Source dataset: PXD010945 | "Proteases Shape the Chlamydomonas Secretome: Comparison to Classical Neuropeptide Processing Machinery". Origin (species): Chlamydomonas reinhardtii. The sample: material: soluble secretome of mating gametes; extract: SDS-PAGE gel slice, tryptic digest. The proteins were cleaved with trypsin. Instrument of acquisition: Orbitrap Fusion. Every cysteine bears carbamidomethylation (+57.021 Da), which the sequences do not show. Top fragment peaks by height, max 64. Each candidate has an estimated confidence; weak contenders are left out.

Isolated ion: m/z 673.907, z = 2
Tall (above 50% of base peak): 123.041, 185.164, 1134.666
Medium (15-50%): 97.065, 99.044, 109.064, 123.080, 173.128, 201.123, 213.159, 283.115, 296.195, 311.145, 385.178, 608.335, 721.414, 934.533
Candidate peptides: {"LVTVNVIGLGYAK": 0.90}
Mods: none
Chemical formula: C63H107N15O17
Bond coverage: 4 of 12
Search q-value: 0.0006
Source protein: Fibrocystin-L (CHLRE_07g340450v5, A0A2K3DKH4)
Protein positions: 993-1005
Precursor neutral mass: 1345.799 Da
Annotated peaks: 185.164 is a2, 201.123 is y2-NH3, 213.159 is b2, 296.195 is b3-H2O, 608.335 is y6, 721.414 is y7, 934.533 is y9, 1134.666 is y11